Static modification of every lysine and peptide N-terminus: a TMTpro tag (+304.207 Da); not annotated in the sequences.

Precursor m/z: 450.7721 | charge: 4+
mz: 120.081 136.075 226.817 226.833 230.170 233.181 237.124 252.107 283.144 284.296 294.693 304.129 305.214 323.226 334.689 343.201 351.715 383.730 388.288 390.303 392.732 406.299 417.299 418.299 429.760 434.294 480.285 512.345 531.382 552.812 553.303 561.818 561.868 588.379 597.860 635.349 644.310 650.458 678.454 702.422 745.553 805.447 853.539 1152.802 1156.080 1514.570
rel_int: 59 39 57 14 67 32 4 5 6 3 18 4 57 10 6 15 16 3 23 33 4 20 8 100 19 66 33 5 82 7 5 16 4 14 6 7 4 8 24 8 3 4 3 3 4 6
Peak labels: y2 588.379, y2^2 294.693, y3 702.422, y3^2 351.715, y5^2 429.760, y6^2 480.285, y7^2 561.818, y8^2 635.349, b1 418.299, b2 531.382, b3 678.454, y1-17 434.294, y3-17^2 343.201, y4-17^2 392.732, y7-18^2 552.812, y7-17^2 553.303, a1 390.303, a3 650.458, int. NH 252.107, immonium F 120.081, immonium Y 136.075, tag ion 305.214
Likeliest peptide: ILFYTGVNHK (99%)
Chemical formula: C73[13C]14H136N16[15N]4O20 | Calculated monoisotopic mass: 1799.0591 Da | Explained intensity: 68% | Cleavages seen: 7 of 9 | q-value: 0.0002

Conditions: Digested with trypsin. The data come from Orbitrap Fusion Lumos.